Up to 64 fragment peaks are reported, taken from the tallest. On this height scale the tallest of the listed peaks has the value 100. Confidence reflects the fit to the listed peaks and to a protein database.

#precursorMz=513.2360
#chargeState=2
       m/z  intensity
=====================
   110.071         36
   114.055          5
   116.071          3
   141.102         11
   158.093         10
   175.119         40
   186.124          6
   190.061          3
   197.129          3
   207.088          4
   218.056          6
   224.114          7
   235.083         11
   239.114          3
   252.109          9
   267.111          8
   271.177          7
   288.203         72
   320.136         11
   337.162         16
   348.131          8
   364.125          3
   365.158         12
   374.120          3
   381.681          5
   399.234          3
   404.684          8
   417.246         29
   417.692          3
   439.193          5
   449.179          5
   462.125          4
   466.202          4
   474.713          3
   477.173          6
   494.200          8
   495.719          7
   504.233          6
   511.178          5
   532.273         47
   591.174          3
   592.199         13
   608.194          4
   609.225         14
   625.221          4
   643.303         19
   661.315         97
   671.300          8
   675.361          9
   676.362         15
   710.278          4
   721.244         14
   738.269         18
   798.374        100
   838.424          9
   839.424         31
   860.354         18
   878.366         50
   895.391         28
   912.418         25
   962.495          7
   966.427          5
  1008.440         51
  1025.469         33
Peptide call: (+42.01)-ANHEDEIR, 0.99
PTMs: acetylation on the N-terminus
Monoisotopic mass: 1024.4574 Da
Precursor error: +0.1 ppm
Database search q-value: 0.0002
Stretches of unproven order: none
Peak annotations: y6 at 798.374; y5 at 661.315; y2 at 288.203; y4 at 532.273; y1 at 175.119; immonium H at 110.071; parent at 1025.469; y3 at 417.246; y7-NH3 at 895.391; y7 at 912.418; y5-H2O at 643.303; b6 at 738.269; a3 at 337.162; b5 at 609.225; b6-NH3 at 721.244; b5-NH3 at 592.199; b3 at 365.158; y1-NH3 at 158.093; internal-NH at 252.109; b3-NH3 at 348.131; internal-HE at 267.111; b4 at 494.200; y2-NH3 at 271.177; internal-NH-CO at 224.114; parent-H2O^2 at 504.233; b4-NH3 at 477.173; b1 at 114.055; internal-HEDE at 511.178; a6 at 710.278; a4 at 466.202; y3-H2O at 399.234; internal-HE-CO at 239.114; internal-EDE at 374.120

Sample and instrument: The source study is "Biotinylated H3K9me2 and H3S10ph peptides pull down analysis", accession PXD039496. The sample derives from Mus musculus. Conditions of this sample: strain: EGFP-SSC cell line; material: spermatogonial stem cell lysate; time: 48 h differentiation co-culture; extract: biotin-streptavidin peptide pull-down, on-bead digest. Cleavage enzyme: trypsin. Instrument: Orbitrap Fusion Lumos. The peak lists were processed by MaxQuant, which moves fragments of known charge to their 1+ m/z.